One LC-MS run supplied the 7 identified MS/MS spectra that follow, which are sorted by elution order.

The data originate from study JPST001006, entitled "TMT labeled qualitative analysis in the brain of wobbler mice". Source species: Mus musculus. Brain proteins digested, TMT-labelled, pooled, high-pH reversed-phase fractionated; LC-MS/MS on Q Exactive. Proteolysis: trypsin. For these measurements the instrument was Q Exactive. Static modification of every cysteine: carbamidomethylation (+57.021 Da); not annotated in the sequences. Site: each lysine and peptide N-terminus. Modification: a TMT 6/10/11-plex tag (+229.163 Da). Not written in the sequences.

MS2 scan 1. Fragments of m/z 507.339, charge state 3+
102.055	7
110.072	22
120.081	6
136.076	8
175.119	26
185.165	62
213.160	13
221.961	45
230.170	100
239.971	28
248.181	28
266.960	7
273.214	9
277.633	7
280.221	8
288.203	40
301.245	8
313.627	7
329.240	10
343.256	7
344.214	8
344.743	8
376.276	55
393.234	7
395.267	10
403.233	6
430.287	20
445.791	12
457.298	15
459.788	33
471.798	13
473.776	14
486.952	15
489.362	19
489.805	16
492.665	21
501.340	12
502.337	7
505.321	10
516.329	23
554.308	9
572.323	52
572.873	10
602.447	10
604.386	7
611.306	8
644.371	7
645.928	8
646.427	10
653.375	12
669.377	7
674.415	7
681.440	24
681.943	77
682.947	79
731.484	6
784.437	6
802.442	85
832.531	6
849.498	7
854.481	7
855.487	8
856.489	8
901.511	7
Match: KTTELIK
Assignment confidence: probable, 90%
Lower-ranked matches: KTTEILK [unlikely, 5%]
These differ only by I and L, which have the same mass.
Calculated monoisotopic mass: 1518.9954 Da; Cleavages seen: 5 of 6
Assignments (first sequence):
imm E	102.055
intact tag	230.170
b(2)++	344.743
y(1)	376.276
b(3)++	395.267
b(4)++	459.788
y(2)	489.362
p-H2O+++	501.340
b(5)++	516.329
b(6)++	572.873
y(3)	602.447
y(4)	731.484
y(5)	832.531

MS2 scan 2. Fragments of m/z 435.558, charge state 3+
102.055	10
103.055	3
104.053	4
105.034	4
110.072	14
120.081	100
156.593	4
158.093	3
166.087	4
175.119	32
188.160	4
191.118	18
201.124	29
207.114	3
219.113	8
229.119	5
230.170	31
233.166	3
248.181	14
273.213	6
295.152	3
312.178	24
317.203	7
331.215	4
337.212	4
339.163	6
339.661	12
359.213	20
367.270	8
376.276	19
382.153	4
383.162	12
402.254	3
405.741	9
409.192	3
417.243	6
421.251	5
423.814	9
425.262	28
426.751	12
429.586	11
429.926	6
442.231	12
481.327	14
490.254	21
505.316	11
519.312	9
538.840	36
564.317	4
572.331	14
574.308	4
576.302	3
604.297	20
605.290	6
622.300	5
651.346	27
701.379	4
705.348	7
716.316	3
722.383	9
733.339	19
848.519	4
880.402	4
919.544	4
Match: EMNEFIHR
Assignment confidence: confident, 99%
Lower-ranked matches: none
Calculated monoisotopic mass: 1303.6546 Da; Cleavages seen: 7 of 7; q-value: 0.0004; Protein: Arginine/serine-rich protein PNISR (Pnisr, A2AJT4); Position in protein: 454-461
Assignments:
imm E	102.055
imm M	104.053
imm H	110.072
imm F	120.081
y(2)++	156.593
y(1)-NH3	158.093
y(1)	175.119
intact tag	230.170
y(2)-NH3	295.152
y(2)	312.178
a(1)	331.215
b(1)	359.213
y(3)	425.262
b(2)	490.254
y(4)	572.331
a(3)	576.302
b(3)	604.297
y(5)	701.379
a(4)	705.348
b(4)-NH3	716.316
b(4)	733.339
b(5)	880.402

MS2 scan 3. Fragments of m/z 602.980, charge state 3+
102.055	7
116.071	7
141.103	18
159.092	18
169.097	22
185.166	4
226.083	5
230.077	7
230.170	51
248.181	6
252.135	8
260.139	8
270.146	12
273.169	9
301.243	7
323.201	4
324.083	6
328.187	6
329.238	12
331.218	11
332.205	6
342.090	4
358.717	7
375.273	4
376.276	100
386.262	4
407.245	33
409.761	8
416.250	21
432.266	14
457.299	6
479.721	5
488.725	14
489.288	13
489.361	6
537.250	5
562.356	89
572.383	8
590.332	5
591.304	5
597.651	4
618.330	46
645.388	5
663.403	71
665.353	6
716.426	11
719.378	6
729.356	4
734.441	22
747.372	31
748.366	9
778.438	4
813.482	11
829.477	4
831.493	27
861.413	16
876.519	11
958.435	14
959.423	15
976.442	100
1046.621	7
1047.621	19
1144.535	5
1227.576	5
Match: TTGEENDPATWK
Assignment confidence: confident, 99%
Lower-ranked matches: none
Calculated monoisotopic mass: 1805.9201 Da; Cleavages seen: 11 of 11; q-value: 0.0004; Protein: Isoform 6 of Dynamin-1-like protein (Dnm1l, Q8K1M6-6); Position in protein: 78-89
Assignments:
imm E	102.055
internal PA-CO	141.103
imm W	159.092
internal PA	169.097
internal ND	230.077
intact tag	230.170
internal PAT-H2O	252.135
internal PAT	270.146
y(2)-NH3++	273.169
y(3)-H2O++	323.201
b(1)	331.218
y(3)++	332.205
y(4)-H2O++	358.717
y(1)	376.276
y(5)-H2O++	407.245
y(5)++	416.250
b(2)	432.266
b(3)	489.288
y(2)	562.356
a(4)	590.332
b(4)	618.330
y(3)-H2O	645.388
y(3)	663.403
y(4)-H2O	716.426
a(5)	719.378
b(5)-H2O	729.356
y(4)	734.441
b(5)	747.372
y(5)-H2O	813.482
y(5)	831.493
b(6)	861.413
b(7)-H2O	958.435
b(7)-NH3	959.423
b(7)	976.442
b(9)	1144.535
b(10)-H2O	1227.576

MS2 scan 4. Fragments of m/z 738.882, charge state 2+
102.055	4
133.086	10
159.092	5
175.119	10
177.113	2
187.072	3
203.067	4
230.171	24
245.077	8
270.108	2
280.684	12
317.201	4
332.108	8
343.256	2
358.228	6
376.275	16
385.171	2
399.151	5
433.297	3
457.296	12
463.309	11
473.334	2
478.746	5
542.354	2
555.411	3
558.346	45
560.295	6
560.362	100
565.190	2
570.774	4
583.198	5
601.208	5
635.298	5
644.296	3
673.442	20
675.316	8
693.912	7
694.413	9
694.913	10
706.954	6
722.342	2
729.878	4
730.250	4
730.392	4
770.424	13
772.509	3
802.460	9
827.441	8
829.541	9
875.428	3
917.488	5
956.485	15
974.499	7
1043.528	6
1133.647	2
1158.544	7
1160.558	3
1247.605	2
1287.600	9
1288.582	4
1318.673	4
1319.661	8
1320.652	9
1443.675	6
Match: SQDDISVWAAR
Assignment confidence: probable, 90%
Lower-ranked matches: none
Calculated monoisotopic mass: 1475.7571 Da; Cleavages seen: 6 of 10; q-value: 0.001; Protein: Matrilin-4 (Matn4, O89029); Position in protein: 504-514
Assignments:
imm W	159.092
y(1)	175.119
intact tag	230.171
b(1)	317.201
b(3)	560.295
b(4)	675.316
p-H2O++	729.878
y(7)	802.460
b(6)	875.428
y(8)	917.488
b(7)-H2O	956.485
b(7)	974.499

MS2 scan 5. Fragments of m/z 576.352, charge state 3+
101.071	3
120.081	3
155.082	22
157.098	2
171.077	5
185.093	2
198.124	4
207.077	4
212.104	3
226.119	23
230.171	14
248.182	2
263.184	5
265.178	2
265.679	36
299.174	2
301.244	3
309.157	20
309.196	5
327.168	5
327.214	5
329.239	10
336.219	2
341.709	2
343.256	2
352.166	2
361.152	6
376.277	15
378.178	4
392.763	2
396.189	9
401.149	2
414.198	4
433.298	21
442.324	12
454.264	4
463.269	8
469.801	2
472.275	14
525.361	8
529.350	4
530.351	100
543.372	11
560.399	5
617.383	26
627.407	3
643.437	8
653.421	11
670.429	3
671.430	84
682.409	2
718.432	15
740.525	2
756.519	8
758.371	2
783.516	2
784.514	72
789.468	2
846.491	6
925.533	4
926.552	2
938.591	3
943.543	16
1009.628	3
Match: VITQIPGATSPGK
Assignment confidence: confident, 99%
Lower-ranked matches: none
Calculated monoisotopic mass: 1726.0395 Da; Cleavages seen: 12 of 12; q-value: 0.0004; Protein: G protein-regulated inducer of neurite outgrowth 1 (Gprin1, Q3UNH4); Position in protein: 567-579
Assignments:
imm Q	101.071
internal PG	155.082
internal SP-CO	157.098
internal SP	185.093
internal PGA	226.119
intact tag	230.171
y(3)++	265.679
a(1)	301.244
y(4)++	309.196
internal PGAT	327.168
b(1)	329.239
y(1)	376.277
internal PGATS	414.198
y(2)	433.298
b(2)	442.324
y(8)-H2O++	463.269
y(8)++	472.275
b(3)-H2O	525.361
y(3)	530.351
b(3)	543.372
y(4)	617.383
a(4)	643.437
b(4)-H2O	653.421
b(4)	671.430
y(5)	718.432
a(5)	756.519
b(5)	784.514
y(6)	789.468
y(7)	846.491
y(8)-H2O	925.533
b(7)	938.591
y(8)	943.543
b(8)	1009.628

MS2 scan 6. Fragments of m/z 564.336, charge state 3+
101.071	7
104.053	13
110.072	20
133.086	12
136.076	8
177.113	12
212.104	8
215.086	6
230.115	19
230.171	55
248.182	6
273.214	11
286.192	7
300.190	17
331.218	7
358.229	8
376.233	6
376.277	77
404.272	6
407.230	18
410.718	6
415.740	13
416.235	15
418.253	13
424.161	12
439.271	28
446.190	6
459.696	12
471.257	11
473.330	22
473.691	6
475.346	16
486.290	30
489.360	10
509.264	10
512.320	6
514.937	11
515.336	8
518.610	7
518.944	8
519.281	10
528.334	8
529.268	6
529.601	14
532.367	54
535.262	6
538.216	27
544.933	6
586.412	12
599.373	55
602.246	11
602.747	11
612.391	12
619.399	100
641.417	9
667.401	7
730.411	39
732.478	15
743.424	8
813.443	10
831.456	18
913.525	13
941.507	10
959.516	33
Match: QQLMTQISGVK
Assignment confidence: confident, 99%
Lower-ranked matches: none
Calculated monoisotopic mass: 1689.9853 Da; Cleavages seen: 10 of 10; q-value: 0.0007; Protein: Phosphodiesterase (Pde4b, B1AWC9); Position in protein: 302-312
Assignments:
imm Q	101.071
imm M	104.053
internal TQ-H2O	212.104
internal TQ	230.115
intact tag	230.171
b(1)	358.229
y(1)	376.277
y(2)	475.346
b(2)	486.290
y(3)-NH3	515.336
y(3)	532.367
b(3)	599.373
y(4)	619.399
y(10)++	667.401
b(4)	730.411
y(5)	732.478
b(5)-H2O	813.443
b(5)	831.456
b(6)-H2O	941.507
b(6)	959.516

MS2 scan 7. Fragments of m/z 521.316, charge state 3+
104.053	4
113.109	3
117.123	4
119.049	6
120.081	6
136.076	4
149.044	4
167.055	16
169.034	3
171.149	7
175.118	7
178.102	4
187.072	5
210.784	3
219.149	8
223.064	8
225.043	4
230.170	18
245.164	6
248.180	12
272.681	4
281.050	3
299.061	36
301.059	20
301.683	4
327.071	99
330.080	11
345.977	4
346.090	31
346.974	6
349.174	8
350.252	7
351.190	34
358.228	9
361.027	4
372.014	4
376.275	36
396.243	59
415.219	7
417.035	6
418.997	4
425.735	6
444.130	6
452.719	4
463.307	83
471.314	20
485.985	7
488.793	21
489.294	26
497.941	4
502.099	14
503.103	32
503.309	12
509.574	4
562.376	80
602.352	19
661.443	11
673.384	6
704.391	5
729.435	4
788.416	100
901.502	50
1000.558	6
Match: QLMADLVVSK
Assignment confidence: confident, 99%
Lower-ranked matches: none
Calculated monoisotopic mass: 1560.9315 Da; Cleavages seen: 9 of 9; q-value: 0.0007; Protein: Synapsin-3 (Syn3, Q8JZP2); Position in protein: 382-391
Assignments:
imm M	104.053
internal AD	187.072
intact tag	230.170
b(1)	358.228
y(1)	376.275
y(2)	463.307
b(2)	471.314
y(3)	562.376
b(3)	602.352
y(4)	661.443
b(4)	673.384
b(5)	788.416
b(6)	901.502